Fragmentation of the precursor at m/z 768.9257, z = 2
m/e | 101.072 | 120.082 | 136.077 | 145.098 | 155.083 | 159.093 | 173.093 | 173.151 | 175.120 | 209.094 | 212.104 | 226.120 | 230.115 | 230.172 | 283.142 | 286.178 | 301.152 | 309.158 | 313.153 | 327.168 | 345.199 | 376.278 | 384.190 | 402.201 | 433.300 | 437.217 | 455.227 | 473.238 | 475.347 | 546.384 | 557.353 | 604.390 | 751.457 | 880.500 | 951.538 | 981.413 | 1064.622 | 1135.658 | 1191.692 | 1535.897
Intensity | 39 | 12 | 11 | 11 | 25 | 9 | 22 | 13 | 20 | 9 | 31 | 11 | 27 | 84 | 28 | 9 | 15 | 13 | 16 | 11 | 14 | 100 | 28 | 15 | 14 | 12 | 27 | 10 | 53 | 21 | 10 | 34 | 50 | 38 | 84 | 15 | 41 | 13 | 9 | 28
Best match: ATQTAIAEFEVK(tmt)
Probability correct: 99%
Calculated mass: 1535.8398 Da | Error: -1.9 ppm | Explained intensity: 77% | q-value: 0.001 | Protein: Large ribosomal subunit protein bL9 (rplI, Q0K9E8) | Taxon: Cupriavidus necator | Measured neutral mass: 1535.837 Da
Peak assignments:
immonium Q: 101.072
immonium F: 120.082
a2+: 145.098
b2-H2O+: 155.083
b2+: 173.093
int(TQ-H2O): 212.104
int(TQ): 230.115
cleaved tag: 230.172
b3-H2O+: 283.142
int(TAI): 286.178
b3+: 301.152
y1+: 376.278
b4-H2O+: 384.190
b4+: 402.201
b5-H2O+: 455.227
b5+: 473.238
y2+: 475.347
y3+: 604.390
y4+: 751.457
y5+: 880.500
y6+: 951.538
y7+: 1064.622
y8+: 1135.658

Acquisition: Sample: Cupriavidus necator H16. Recorded for this sample: strain: H16; material: cells. The proteins were cleaved with trypsin. Which instrument? Q Exactive. Fragment m/z values are singly charged equivalents where a charge could be assigned, and as recorded otherwise.